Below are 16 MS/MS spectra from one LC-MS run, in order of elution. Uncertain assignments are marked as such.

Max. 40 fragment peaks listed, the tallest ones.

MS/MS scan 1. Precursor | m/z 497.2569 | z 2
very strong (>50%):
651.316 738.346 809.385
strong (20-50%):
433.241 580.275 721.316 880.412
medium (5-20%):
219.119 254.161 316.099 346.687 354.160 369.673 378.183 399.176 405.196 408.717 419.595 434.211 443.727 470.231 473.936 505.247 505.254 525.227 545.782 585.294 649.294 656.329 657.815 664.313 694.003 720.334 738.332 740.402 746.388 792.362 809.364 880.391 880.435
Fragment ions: y7 2+ (369.673) | y8 2+ (405.196) | y4 (433.241) | internal-SAM(+15.99)K (434.211) | b9-H2O 2+ (443.727) | y5 (580.275) | y6 (651.316) | y7-H2O (720.334) | y7-NH3 (721.316) | y7 (738.346) | y8-NH3 (792.362) | y8 (809.385) | y9 (880.412)
Call: LAASAM(+15.99)KSQA - near certain
Precursor neutral mass: 992.499 Da

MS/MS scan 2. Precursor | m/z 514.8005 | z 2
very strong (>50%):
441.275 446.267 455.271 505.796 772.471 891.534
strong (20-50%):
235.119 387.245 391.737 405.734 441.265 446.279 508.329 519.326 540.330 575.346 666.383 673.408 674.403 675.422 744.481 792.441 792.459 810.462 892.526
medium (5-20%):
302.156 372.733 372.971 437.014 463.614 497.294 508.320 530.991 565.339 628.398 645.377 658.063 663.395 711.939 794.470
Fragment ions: b2 (235.119) | b7 2+ (405.734) | y8 2+ (446.267) | internal-KAFV (446.279) | b8 2+ (455.271) | prec-H2O 2+ (505.796) | y5 (565.339) | b6-H2O (645.377) | b6 (663.395) | y6 (666.383) | internal-PKTKAF (673.408) | b7-H2O (792.459) | y7 (794.470) | b7 (810.462) | y8 (891.534)
Call: HPKTKAFVT - near certain
Precursor neutral mass: 1027.586 Da

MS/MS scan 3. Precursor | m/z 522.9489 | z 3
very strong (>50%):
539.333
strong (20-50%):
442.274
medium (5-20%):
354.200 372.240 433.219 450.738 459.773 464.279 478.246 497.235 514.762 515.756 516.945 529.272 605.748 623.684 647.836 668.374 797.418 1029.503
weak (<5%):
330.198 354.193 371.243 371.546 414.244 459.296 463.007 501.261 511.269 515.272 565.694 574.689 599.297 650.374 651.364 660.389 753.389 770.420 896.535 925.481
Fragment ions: y3 (371.243) | b3 (414.244) | y4 (442.274) | b4-H2O (511.269) | b8 2+ (514.762) | prec-H2O 3+ (516.945) | b4 (529.272) | y5 (539.333) | y6-H2O (650.374) | y6 (668.374) | b6-NH3 (753.389) | b6 (770.420) | y7 (797.418) | y8 (925.481)
Call: EKRDLQEEPAPVR - near certain
Precursor neutral mass: 1565.825 Da

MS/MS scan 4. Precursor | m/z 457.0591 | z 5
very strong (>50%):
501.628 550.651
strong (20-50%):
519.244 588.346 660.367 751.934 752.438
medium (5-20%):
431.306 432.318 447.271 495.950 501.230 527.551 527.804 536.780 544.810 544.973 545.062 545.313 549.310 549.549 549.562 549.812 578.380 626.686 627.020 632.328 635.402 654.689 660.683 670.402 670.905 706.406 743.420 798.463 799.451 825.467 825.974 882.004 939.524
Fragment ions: y3 (431.306) | y10 3+ (447.271) | b5-H2O (501.230) | y11 3+ (501.628) | b5 (519.244) | y12 3+ (550.651) | y4 (578.380) | y13 3+ (588.346) | y14 3+ (626.686) | y14 3+ isotope (627.020) | b6 (632.328) | y5 (635.402) | y15 3+ (660.367) | y10 2+ (670.402) | y10 2+ isotope (670.905) | y11-NH3 2+ (743.420) | y11 2+ (751.934) | y11 2+ isotope (752.438) | y6 (798.463) | y12 2+ (825.467) | y12 2+ isotope (825.974) | y13 2+ (882.004) | y14 2+ (939.524)
Call: SSKTDLFYERKKYGFKKR - near certain
Precursor neutral mass: 2280.259 Da

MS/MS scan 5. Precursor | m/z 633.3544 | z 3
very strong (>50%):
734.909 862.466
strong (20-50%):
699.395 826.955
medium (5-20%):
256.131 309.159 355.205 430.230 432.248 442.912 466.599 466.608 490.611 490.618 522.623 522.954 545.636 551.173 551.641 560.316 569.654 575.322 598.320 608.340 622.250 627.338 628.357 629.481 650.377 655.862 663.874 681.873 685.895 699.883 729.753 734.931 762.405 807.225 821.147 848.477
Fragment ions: internal-APS (256.131) | y5 (430.230) | prec-H2O 3+ (627.338) | b13 2+ (628.357) | b14 2+ (663.874) | b15 2+ (699.395) | b16 2+ (734.909) | b18 2+ (826.955) | b19 2+ (862.466)
Call: AAPRRAPAAQPPAAAAPSAVG - very likely
Precursor neutral mass: 1897.041 Da

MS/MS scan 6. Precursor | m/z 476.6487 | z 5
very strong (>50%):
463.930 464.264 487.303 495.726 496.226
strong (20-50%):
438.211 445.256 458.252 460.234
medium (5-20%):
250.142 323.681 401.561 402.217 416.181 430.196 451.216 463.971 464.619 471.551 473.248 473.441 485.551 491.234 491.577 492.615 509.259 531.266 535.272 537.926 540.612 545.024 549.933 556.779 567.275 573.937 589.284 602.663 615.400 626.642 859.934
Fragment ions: b7 2+ (438.211) | y12 3+ (463.930) | y12 3+ isotope (464.264) | prec-NH3 5+ (473.248) | y5 (487.303) | b8 2+ (495.726) | y14 3+ (540.612) | y6 (615.400)
Call: RFQGRDDDARRDFEKAARLG - very likely
Precursor neutral mass: 2378.207 Da

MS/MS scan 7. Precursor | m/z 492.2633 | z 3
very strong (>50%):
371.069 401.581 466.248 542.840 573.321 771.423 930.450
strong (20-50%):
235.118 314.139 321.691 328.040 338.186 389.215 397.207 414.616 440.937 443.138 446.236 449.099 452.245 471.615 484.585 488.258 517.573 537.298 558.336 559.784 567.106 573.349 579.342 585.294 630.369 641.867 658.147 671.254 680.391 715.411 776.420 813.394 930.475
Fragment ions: b6 2+ (321.691) | y5 (573.321) | b7 (771.423) | y8 (930.450)
Call: PRPPPPEMPESLK - very likely
Precursor neutral mass: 1473.768 Da

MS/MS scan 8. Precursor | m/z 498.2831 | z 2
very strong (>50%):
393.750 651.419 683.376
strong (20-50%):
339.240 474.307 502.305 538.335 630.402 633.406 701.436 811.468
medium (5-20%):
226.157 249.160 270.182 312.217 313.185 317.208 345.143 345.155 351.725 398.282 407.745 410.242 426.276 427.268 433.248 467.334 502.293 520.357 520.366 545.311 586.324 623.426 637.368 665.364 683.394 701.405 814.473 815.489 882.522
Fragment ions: internal-KP (226.157) | b3 (313.185) | b6-H2O 2+ (317.208) | internal-PKL (339.240) | y2 (345.143) | b7 2+ (407.745) | b4 (410.242) | y7-NH3 2+ (433.248) | internal-KPKL (467.334) | internal-PKLY (502.305) | b5 (538.335) | y4 (586.324) | a6 (623.426) | b6-H2O (633.406) | b6 (651.419) | y5 (683.376) | y6 (811.468) | b7 (814.473) | y7 (882.522)
Call: (+42.01)-AAKPKLYY - near certain
Precursor neutral mass: 994.552 Da

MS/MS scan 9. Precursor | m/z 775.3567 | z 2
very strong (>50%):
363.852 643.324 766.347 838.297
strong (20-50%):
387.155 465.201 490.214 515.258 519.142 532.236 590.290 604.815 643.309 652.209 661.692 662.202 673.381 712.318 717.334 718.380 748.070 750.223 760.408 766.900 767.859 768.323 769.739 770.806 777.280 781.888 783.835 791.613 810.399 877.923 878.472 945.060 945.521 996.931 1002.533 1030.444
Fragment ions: b3 (387.155) | y5 (515.258) | y6 (643.309) | prec-H2O 2+ (766.347) | b6-NH3 (777.280)
Call: QEEMEFIQRGGPE - very likely
Precursor neutral mass: 1548.699 Da

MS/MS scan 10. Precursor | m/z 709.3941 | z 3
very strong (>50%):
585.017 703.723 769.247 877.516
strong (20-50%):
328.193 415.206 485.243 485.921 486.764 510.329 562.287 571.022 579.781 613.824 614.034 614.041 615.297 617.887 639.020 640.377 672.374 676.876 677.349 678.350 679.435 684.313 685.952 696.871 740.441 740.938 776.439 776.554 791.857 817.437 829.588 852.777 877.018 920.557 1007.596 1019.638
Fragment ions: y9 2+ (510.329) | prec-NH3 3+ (703.723) | y13 2+ (740.441) | y13 2+ isotope (740.938) | y8 (920.557) | y9 (1019.638)
Call: (+42.01)-ASSSGSKAEFIVGGKYKLVR - toss-up
Precursor neutral mass: 2125.160 Da

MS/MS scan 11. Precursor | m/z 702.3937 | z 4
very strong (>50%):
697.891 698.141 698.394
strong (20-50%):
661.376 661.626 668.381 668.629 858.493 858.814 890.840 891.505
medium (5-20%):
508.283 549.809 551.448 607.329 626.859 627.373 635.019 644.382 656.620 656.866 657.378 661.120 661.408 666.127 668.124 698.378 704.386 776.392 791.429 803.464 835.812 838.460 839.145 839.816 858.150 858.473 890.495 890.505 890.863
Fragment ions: b10 2+ (549.809) | b11 2+ (607.329) | y23 4+ (668.124) | y23 4+ isotope (668.381) | y23 4+ 2nd isotope (668.629) | y11 2+ (697.891) | prec-NH3 4+ (698.141) | b13-NH3 2+ (698.378) | prec-NH3 4+ isotope (698.394) | b7 (791.429) | b22 3+ (838.460) | y21 3+ (839.145) | y22 3+ (858.150) | y23 3+ (890.505) | y23 3+ isotope (890.840)
Call: HPGSQRKPPLDAKQIEEARKVFKF - very likely
Precursor neutral mass: 2805.546 Da

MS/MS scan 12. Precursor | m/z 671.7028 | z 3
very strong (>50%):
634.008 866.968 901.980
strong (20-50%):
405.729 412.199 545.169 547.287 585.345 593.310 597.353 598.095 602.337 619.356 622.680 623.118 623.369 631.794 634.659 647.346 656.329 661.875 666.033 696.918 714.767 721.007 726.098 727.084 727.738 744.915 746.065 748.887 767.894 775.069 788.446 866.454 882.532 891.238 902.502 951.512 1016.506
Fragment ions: y6 2+ (405.729) | b11 2+ (602.337) | y16 3+ (634.008) | prec-NH3 3+ (666.033) | y12 2+ (744.915) | y14 2+ (866.454) | y15 2+ (901.980)
Call: LPAGWVLSHLESYKKRE - very likely
Precursor neutral mass: 2012.087 Da

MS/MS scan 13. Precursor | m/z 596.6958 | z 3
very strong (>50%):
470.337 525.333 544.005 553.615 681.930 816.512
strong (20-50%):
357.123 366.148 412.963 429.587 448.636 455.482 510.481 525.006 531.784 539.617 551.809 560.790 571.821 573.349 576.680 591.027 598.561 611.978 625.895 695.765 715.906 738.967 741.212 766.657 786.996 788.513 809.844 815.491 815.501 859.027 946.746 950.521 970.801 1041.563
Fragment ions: y4 (470.337) | y14 3+ (525.006) | y15 3+ (544.005) | prec-NH3 3+ (591.027) | y12 2+ (681.930) | y14 2+ (786.996) | y16 2+ (859.027)
Call: ASGPLLQLGRLPDPLLK - very likely
Precursor neutral mass: 1787.066 Da

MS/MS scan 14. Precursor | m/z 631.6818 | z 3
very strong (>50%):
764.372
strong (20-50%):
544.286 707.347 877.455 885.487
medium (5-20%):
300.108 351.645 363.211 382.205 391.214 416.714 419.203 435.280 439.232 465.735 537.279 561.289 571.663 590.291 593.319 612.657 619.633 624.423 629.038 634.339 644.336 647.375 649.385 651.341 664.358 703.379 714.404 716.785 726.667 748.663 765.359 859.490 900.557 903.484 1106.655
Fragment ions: b5-H2O (382.205) | y8 2+ (439.232) | y5 (544.286) | b8 (703.379) | y6 (707.347) | y7 (764.372) | y8 (877.455) | b10-H2O (885.487)
Call: AGIGTVFGSLIIGYARNPS - very likely
Precursor neutral mass: 1892.024 Da

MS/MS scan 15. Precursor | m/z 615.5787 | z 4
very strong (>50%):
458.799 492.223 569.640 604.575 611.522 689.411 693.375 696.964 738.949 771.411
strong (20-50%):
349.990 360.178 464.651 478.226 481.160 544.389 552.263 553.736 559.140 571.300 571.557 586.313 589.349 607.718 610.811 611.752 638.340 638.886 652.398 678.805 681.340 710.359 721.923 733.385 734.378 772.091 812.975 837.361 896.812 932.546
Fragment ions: b7 2+ (492.223) | y4 (544.389) | y9 2+ (589.349) | y10 2+ (638.886) | y11 2+ (689.411) | y12 2+ (738.949)
Call: RQDSYWFVTVDYLLEKLRK - very likely
Precursor neutral mass: 2458.286 Da

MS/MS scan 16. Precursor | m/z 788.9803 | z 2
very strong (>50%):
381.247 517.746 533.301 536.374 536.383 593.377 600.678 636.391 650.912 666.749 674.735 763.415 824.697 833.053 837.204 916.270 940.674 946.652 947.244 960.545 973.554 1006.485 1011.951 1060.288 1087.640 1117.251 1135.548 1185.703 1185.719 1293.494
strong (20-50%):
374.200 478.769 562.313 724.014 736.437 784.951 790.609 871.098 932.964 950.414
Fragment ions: b8-NH3 2+ (478.769) | b6 (763.415) | b8 (973.554) | b10 (1185.703)
Call: MKNYLLPILVLFL - very likely
Precursor neutral mass: 1575.946 Da

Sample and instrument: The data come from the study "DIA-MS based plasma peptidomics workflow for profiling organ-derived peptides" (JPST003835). The biological source of the sample is Mus musculus. The sample: material: liver; extract: endogenous peptide extract. Enzyme field: none; sample not digested. Spectra from timsTOF HT.